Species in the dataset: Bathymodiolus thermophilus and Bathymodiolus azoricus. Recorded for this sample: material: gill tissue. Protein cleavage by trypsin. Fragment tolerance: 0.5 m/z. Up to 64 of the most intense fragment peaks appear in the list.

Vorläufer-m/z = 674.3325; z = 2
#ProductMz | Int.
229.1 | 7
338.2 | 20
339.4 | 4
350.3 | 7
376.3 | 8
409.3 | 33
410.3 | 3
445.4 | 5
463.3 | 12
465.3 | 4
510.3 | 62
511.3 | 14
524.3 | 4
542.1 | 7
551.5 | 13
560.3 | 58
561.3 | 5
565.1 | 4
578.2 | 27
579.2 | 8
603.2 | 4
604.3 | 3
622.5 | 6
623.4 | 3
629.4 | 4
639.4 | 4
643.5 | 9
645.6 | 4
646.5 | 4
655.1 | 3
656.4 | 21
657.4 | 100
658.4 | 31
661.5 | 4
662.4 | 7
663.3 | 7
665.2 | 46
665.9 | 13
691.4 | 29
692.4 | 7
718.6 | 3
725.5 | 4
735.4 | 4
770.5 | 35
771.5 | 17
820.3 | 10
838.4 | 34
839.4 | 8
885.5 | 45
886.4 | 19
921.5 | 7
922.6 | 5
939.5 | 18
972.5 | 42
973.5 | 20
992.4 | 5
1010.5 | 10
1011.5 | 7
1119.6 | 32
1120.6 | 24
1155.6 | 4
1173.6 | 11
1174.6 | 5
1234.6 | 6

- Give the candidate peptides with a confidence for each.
  LDFSDLFTAYR
Confidence: very strong

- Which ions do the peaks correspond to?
  229.1 -> b2, 338.2 -> y2, 376.3 -> b3, 409.3 -> y3, 410.3 -> y3 M+1, 445.4 -> b4-H2O, 463.3 -> b4, 510.3 -> y4, 511.3 -> y4 M+1, 551.5 -> y9-H2O++, 560.3 -> y9++, 578.2 -> b5, 579.2 -> b5 M+1, 639.4 -> y5-H2O, 657.4 -> y5, 658.4 -> y5 M+1, 665.2 -> parent-H2O++, 691.4 -> b6, 692.4 -> b6 M+1, 770.5 -> y6, 771.5 -> y6 M+1, 820.3 -> b7-H2O, 838.4 -> b7, 839.4 -> b7 M+1, 885.5 -> y7, 886.4 -> y7 M+1, 921.5 -> b8-H2O, 922.6 -> b8-H2O M+1, 939.5 -> b8, 972.5 -> y8, 973.5 -> y8 M+1, 1010.5 -> b9, 1011.5 -> b9 M+1, 1119.6 -> y9, 1120.6 -> y9 M+1, 1155.6 -> b10-H2O, 1173.6 -> b10, 1174.6 -> b10 M+1, 1234.6 -> y10